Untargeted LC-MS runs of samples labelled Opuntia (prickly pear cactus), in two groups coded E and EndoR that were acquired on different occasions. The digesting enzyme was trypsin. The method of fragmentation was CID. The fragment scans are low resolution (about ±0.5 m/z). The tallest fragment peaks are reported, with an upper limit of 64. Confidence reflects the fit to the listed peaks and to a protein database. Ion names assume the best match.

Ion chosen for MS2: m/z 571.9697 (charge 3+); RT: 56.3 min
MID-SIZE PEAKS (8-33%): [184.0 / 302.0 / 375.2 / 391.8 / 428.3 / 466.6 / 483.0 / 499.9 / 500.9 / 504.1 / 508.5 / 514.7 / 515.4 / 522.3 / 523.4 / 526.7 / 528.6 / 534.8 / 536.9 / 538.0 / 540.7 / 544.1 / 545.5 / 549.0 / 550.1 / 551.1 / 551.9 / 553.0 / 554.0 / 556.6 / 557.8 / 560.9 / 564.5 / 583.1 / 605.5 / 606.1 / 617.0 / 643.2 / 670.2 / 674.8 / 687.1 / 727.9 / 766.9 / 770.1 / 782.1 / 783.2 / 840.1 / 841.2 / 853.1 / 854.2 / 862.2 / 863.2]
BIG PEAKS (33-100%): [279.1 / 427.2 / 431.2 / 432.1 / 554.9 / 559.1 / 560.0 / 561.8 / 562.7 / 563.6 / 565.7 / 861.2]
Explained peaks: y3+ +SIR = 375.2 | y4+ +E = 504.1 | y7++ +PFL = 431.2 | y10++ +ANA = 559.1 | b7++ = 391.8 | b8++ +A = 427.2 | b11++ +PFL = 606.1
Best match: RLDDPANAPFLESIR (0.99)
Molecular formula: C75H120N22O24
Calculated mass: 1712.8846 Da
Precursor mass error: +1.6 ppm
Matched intensity: 20%
Backbone bonds with an ion: 5 of 14
Order not shown by the fragments: R1-P5, A6-N7, P9-L11, S13-R15